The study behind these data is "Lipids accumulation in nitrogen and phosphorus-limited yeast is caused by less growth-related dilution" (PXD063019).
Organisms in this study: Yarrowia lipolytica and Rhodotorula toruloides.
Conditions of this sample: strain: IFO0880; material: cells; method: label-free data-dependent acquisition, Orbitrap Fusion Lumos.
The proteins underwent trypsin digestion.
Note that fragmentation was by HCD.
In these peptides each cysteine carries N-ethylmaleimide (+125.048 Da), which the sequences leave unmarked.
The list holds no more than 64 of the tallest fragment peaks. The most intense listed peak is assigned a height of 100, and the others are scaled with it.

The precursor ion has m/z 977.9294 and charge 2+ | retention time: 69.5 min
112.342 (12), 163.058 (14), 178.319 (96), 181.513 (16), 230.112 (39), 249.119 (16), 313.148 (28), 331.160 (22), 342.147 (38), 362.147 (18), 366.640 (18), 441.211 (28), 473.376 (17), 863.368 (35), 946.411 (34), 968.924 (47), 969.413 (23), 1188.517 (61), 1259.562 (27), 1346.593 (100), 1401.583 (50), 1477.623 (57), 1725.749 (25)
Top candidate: TQTFMSANQCTGFHTR
Conf.: fairly confident
Chemical formula: C82H123N25O27S2; Theoretical neutral mass: 1953.8462 Da; Precursor error: -1.0 ppm; Bonds covered: 7 of 15; Termini: one end was not made by the enzyme; Order not fixed by the main ion series: T1-Q2, N8-Q9, C10-R16
Ions assigned:
mz,ion
230.11,b(2)+
313.15,b(3)-H2O+
331.16,b(3)+
863.37,y(14)++
946.41,y(7)+
968.92,prec-H2O++
969.41,prec-NH3++
1188.52,y(9)+
1259.56,y(10)+
1346.59,y(11)+
1477.62,y(12)+
1725.75,y(14)+